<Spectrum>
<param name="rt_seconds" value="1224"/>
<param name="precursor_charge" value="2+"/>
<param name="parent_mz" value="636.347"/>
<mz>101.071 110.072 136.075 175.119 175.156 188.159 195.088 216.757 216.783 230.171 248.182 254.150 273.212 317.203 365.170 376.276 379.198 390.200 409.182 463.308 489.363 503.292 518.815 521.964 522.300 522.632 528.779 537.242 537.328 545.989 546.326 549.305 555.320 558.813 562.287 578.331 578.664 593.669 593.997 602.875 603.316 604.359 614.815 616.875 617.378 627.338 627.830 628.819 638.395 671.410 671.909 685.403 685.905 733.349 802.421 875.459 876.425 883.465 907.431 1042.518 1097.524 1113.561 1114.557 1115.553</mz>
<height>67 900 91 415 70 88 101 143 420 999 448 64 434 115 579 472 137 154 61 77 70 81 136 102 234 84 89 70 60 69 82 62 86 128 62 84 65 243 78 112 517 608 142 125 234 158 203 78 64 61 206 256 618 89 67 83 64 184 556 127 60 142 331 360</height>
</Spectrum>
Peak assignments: 376.28: y1, 317.20: b1, 562.29: b3, 733.35: b5, 627.34: precursor-18^2+, 627.83: precursor-17^2+, 136.08: immonium Y, 230.17: intact tag
Rank 1: (+229.16)-SNMGNYK(+229.16)
Confidence: tentative, 40%

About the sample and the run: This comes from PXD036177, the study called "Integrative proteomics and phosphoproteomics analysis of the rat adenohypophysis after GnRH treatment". Biological source: Rattus norvegicus. Protease used: trypsin. Instrument and fragmentation method: Q Exactive HF, HCD.